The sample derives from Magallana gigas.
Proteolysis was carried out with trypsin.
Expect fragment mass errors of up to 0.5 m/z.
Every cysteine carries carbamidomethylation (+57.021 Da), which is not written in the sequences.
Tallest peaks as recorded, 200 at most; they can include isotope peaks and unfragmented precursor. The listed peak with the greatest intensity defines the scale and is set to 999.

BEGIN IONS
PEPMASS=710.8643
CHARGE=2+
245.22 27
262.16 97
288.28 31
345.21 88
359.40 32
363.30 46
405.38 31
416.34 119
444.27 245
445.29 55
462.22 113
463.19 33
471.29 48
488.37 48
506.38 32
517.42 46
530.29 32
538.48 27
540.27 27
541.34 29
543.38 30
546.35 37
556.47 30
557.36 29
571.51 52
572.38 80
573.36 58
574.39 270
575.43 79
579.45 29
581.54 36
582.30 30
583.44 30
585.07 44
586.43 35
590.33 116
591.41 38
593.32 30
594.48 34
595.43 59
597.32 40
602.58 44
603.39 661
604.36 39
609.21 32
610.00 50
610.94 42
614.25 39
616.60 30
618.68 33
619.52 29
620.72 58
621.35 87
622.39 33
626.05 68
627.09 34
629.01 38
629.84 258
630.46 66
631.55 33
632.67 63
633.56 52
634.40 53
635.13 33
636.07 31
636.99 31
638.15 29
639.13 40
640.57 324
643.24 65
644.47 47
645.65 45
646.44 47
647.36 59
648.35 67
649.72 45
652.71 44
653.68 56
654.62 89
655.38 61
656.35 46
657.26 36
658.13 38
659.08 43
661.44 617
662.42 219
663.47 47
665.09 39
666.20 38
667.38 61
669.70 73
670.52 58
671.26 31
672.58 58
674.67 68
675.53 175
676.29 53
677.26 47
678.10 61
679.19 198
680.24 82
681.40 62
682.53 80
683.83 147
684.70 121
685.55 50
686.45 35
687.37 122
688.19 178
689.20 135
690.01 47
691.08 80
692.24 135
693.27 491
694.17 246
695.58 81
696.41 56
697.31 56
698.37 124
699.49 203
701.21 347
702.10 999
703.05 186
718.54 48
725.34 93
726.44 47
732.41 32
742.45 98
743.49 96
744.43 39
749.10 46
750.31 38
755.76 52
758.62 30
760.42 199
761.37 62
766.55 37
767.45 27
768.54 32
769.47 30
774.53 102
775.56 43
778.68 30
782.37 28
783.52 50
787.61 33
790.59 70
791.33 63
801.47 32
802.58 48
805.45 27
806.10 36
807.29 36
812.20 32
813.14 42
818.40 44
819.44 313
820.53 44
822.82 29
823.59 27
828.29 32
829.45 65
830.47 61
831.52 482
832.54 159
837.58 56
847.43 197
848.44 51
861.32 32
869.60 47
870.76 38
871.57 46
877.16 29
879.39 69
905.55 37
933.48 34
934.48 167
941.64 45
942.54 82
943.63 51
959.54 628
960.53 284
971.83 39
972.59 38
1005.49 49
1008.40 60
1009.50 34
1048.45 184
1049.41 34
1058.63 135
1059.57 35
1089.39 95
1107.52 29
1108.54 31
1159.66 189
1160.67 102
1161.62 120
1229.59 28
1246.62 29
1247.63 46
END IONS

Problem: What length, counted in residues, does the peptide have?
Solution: The peptide has 14 residues.

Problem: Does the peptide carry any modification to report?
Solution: Yes, specifically oxidation on M2.

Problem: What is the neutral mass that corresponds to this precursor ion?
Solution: Neutral mass: 1419.714 Da; formula: (m/z − 1.00728) × 2.

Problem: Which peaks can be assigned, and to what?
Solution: 262.16 (b2); 288.28 (y2); 345.21 (b3-H2O); 416.34 (y4); 444.27 (b4-H2O); 462.22 (b4); 463.19 (b4 iso1); 517.42 (y5); 572.38 (b5-H2O); 574.39 (y6); 575.43 (y6 iso1); 590.33 (b5); 591.41 (b5 iso1); 647.36 (b6); 661.44 (y7); 662.42 (y7 iso1); 702.10 (precursor-H2O^2); 742.45 (b7-H2O); 760.42 (b7); 761.37 (b7 iso1); 774.53 (y8); 775.56 (y8 iso1); 829.45 (b8-H2O); 831.52 (y9); 832.54 (y9 iso1); 847.43 (b8); 848.44 (b8 iso1); 942.54 (y10-NH3); 943.63 (y10-NH3 iso1); 959.54 (y10); 960.53 (y10 iso1); 1005.49 (b10); 1058.63 (y11); 1059.57 (y11 iso1); 1159.66 (y12); 1160.67 (y12 iso1); 1229.59 (b13-NH3); 1246.62 (b13)

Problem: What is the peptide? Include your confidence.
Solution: NM(ox)TVQGISGTGALR (99%)